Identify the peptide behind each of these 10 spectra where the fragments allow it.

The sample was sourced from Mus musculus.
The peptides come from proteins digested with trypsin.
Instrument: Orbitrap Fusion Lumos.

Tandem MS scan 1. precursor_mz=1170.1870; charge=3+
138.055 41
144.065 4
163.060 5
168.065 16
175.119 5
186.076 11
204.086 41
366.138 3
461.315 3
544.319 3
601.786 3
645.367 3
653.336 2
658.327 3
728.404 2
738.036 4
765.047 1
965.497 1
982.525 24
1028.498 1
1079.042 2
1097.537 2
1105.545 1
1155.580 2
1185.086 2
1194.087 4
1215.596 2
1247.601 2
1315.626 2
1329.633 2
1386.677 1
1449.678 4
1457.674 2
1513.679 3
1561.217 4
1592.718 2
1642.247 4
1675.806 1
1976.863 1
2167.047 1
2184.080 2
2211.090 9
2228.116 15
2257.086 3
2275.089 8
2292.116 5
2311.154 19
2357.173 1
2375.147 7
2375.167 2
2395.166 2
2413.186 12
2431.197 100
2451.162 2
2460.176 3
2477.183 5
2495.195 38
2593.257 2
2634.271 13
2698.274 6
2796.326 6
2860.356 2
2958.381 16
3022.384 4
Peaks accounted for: 175.119 y1+ | 544.319 y4+ | 645.367 y5+ | 461.315 b1+ | 982.525 b6+ | 601.786 b8++ | 658.327 b9++ | 1386.677 b10+ | 728.404 y6-CH4SO+ | 965.497 b6-NH3+ | 138.055 HexNAc fragment oxonium | 144.065 HexNAc fragment oxonium | 168.065 HexNAc-2H2O oxonium | 186.076 HexNAc-H2O oxonium | 204.086 HexNAc oxonium | 366.138 HexHexNAc oxonium | 1592.718 Y5++ | 2292.116 Y0+ | 2495.195 Y1+ | 2698.274 Y2+ | 2860.356 Y3+ | 3022.384 Y4+
Sequence: [+304.2071]-RGTFTDC[+45.9877]ALAN[+1216.4229]M[+15.9949]TQQIR 90%

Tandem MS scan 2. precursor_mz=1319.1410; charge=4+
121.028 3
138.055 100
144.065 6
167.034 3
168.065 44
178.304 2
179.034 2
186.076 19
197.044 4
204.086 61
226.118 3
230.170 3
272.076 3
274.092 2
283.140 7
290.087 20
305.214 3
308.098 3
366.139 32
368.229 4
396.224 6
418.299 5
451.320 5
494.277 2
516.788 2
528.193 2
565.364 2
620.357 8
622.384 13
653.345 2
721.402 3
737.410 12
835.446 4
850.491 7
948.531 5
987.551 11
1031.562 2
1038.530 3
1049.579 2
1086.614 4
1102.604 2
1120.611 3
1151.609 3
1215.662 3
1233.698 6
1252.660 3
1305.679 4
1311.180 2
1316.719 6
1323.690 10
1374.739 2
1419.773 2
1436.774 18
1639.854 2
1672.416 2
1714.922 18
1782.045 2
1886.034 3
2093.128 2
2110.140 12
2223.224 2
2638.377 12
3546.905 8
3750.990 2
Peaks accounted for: none
Sequence: unidentified

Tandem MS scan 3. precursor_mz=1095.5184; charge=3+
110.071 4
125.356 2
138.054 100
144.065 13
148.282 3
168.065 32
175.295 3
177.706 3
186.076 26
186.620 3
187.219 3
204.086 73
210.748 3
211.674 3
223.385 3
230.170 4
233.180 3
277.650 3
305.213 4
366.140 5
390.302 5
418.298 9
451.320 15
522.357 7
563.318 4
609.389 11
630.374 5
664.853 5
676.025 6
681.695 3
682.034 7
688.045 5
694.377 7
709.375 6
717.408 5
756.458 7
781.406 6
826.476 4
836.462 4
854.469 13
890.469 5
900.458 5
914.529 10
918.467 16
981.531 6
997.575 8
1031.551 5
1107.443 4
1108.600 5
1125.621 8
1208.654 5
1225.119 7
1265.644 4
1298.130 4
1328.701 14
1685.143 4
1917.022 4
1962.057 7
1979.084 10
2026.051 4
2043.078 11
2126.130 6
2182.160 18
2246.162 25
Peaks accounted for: 451.320 y1+ | 522.357 y2+ | 609.389 y3+ | 756.458 y4+ | 914.529 y6+ | 1125.621 y8+ | 563.318 y8++ | 418.298 b1+ | 694.377 b3+ | 781.406 b4+ | 918.467 b5+ | 1108.600 y8-NH3+ | 630.374 b3-CH4SO+ | 717.408 b4-CH4SO+ | 854.469 b5-CH4SO+ | 900.458 b5-H2O+ | 390.302 a1+ | 890.469 a5+ | 138.054 HexNAc fragment oxonium | 144.065 HexNAc fragment oxonium | 168.065 HexNAc-2H2O oxonium | 186.076 HexNAc-H2O oxonium | 204.086 HexNAc oxonium | 366.140 HexHexNAc oxonium | 681.695 Y0+++ | 1225.119 Y2++ | 2043.078 Y0+ | 2246.162 Y1+ | 110.071 imm H | 305.213 whole tag | 682.034 Y0+++ isotope
Sequence: (+304.21)-IM(+15.99)ESHPNGTFSAK(+304.21), glycosylated (about 1241 Da of glycan, composition uncertain) 90%

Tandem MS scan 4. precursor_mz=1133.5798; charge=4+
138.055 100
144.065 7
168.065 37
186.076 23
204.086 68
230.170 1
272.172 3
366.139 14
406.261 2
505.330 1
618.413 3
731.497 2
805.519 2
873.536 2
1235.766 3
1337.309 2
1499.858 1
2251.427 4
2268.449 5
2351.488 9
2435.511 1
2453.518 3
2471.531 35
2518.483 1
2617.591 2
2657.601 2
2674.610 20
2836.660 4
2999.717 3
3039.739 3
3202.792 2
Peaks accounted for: 272.172 y2+ | 805.519 y4+ | 406.261 b1+ | 505.330 b2+ | 618.413 b3+ | 731.497 b4+ | 138.055 HexNAc fragment oxonium | 144.065 HexNAc fragment oxonium | 168.065 HexNAc-2H2O oxonium | 186.076 HexNAc-H2O oxonium | 204.086 HexNAc oxonium | 366.139 HexHexNAc oxonium | 1499.858 Y4++ | 2268.449 Y0+ | 2471.531 Y1+ | 2617.591 Y1+Fuc+ | 2674.610 Y2+ | 2836.660 Y3+
Sequence: (+304.21)-TVLISK(+304.21)NVTK(+304.21)PR with an N-glycan of about 2263 Da, composition not settled 90%

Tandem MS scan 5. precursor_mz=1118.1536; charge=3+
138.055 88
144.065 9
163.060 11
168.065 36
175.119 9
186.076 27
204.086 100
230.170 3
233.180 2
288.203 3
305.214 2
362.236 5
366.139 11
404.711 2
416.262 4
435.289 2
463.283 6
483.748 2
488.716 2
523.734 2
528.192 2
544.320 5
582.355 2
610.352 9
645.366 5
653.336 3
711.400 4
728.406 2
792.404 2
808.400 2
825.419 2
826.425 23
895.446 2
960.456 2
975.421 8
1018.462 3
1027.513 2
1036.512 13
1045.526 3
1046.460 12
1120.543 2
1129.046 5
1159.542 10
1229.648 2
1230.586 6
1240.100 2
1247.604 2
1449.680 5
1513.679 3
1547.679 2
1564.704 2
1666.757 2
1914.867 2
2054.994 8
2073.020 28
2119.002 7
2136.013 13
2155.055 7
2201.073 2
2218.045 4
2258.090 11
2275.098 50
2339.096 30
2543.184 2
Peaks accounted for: 175.119 y1+ | 288.203 y2+ | 416.262 y3+ | 544.320 y4+ | 645.366 y5+ | 792.404 y6+ | 362.236 b1+ | 463.283 b2+ | 610.352 b3+ | 711.400 b4+ | 826.425 b5+ | 975.421 b6+ | 1046.460 b7+ | 1159.542 b8+ | 1230.586 b9+ | 728.406 y6-CH4SO+ | 960.456 y8-NH3+ | 435.289 a2+ | 582.355 a3+ | 1018.462 a7+ | 138.055 HexNAc fragment oxonium | 144.065 HexNAc fragment oxonium | 168.065 HexNAc-2H2O oxonium | 186.076 HexNAc-H2O oxonium | 204.086 HexNAc oxonium | 366.139 HexHexNAc oxonium | 528.192 Hex2HexNAc oxonium | 2136.013 Y0+ | 2339.096 Y1+ | 305.214 whole tag
Sequence: [+304.2071]-GTFTDC[+45.9877]ALAN[+1216.4229]M[+15.9949]TQQIR 90%

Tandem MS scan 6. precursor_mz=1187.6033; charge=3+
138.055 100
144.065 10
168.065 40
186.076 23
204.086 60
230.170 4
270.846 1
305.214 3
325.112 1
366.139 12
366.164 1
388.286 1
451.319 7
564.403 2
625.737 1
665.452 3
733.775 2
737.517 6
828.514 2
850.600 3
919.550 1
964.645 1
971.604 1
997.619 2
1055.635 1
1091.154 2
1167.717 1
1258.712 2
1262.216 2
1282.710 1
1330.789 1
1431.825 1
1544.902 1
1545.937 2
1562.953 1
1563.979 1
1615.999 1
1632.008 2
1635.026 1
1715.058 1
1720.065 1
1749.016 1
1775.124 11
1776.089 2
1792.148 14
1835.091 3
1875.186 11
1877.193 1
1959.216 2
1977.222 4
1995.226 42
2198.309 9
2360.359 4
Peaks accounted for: 451.319 y1+ | 564.403 y2+ | 665.452 y3+ | 828.514 y4+ | 1055.635 y6+ | 737.517 b1+ | 850.600 b2+ | 964.645 b3+ | 138.055 HexNAc fragment oxonium | 144.065 HexNAc fragment oxonium | 168.065 HexNAc-2H2O oxonium | 186.076 HexNAc-H2O oxonium | 204.086 HexNAc oxonium | 366.139 HexHexNAc oxonium | 1792.148 Y0+ | 1995.226 Y1+ | 2198.309 Y2+ | 2360.359 Y3+ | 305.214 whole tag
Sequence: (+304.21)-K(+304.21)LNYTLK(+304.21) plus an N-glycan near 1769 Da; its composition is open 90%

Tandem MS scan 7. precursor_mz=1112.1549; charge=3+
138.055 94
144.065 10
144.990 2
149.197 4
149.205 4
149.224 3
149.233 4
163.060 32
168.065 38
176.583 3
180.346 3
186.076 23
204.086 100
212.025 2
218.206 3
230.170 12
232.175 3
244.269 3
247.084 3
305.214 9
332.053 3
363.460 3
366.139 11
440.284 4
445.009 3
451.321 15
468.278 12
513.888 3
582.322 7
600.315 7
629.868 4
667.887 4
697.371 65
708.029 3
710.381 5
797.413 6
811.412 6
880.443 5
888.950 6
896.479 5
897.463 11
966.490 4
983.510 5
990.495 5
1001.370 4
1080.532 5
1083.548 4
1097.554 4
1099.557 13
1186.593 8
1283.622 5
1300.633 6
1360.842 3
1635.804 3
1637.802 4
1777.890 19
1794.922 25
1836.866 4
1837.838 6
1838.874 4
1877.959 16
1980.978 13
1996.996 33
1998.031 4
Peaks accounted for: 451.321 y1+ | 600.315 y2+ | 697.371 y3+ | 811.412 y4+ | 468.278 b1+ | 582.322 b2+ | 710.381 b3+ | 797.413 b4+ | 896.479 b5+ | 983.510 b6+ | 1097.554 b7+ | 880.443 y5-H2O+ | 966.490 b6-NH3+ | 1080.532 b7-NH3+ | 440.284 a1+ | 138.055 HexNAc fragment oxonium | 144.065 HexNAc fragment oxonium | 168.065 HexNAc-2H2O oxonium | 186.076 HexNAc-H2O oxonium | 204.086 HexNAc oxonium | 366.139 HexHexNAc oxonium | 897.463 Y0++ | 1996.996 Y1+ | 305.214 whole tag
Sequence: [+304.2071]-YN[+1540.5285]QSVSNPC[+45.9877]K[+304.2071] 90%

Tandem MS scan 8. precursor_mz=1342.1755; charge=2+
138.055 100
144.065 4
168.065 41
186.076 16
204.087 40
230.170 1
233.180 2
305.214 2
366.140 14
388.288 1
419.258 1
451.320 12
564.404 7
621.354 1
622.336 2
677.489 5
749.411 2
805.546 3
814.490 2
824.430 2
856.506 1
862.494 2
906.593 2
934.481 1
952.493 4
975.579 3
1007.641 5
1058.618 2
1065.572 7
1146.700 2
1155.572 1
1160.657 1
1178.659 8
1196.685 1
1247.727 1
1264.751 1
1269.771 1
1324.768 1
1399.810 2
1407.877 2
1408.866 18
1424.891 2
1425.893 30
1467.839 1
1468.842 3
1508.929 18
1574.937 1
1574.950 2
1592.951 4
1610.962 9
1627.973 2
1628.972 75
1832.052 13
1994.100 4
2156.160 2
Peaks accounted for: 451.320 y1+ | 564.404 y2+ | 677.489 y3+ | 805.546 y4+ | 906.593 y5+ | 1007.641 y6+ | 419.258 b1+ | 621.354 b3+ | 749.411 b4+ | 862.494 b5+ | 975.579 b6+ | 138.055 HexNAc fragment oxonium | 144.065 HexNAc fragment oxonium | 168.065 HexNAc-2H2O oxonium | 186.076 HexNAc-H2O oxonium | 204.087 HexNAc oxonium | 366.140 HexHexNAc oxonium | 1425.893 Y0+ | 1628.972 Y1+ | 1832.052 Y2+ | 1994.100 Y3+ | 2156.160 Y4+ | 305.214 whole tag
Sequence: (+304.21)-N(+1257.45)TTQLLK(+304.21) 90%
Explained intensity: 79%

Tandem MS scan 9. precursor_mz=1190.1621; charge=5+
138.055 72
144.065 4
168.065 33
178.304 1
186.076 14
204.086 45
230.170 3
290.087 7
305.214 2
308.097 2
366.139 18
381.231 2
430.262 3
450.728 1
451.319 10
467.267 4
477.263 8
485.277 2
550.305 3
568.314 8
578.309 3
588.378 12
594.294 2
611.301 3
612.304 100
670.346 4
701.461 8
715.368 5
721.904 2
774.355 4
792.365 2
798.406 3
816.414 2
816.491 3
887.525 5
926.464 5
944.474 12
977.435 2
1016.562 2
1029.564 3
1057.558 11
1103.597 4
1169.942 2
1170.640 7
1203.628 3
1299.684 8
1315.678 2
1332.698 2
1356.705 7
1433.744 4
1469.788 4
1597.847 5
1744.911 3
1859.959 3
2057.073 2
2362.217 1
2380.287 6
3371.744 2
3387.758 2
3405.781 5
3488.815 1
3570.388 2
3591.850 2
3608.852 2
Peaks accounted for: none
Sequence: none found

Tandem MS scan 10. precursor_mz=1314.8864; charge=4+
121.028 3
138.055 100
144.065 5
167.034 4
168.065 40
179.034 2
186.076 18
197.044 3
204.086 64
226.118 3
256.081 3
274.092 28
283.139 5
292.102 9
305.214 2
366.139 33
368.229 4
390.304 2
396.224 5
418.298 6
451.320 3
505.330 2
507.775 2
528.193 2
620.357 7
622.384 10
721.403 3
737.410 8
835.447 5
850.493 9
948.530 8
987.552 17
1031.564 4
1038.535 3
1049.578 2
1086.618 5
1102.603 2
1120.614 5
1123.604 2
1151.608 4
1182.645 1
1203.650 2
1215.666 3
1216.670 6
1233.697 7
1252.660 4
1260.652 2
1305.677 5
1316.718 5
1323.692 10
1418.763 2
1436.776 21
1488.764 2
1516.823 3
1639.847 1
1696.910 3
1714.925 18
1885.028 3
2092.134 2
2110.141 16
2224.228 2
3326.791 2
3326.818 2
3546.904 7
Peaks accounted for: none
Sequence: none found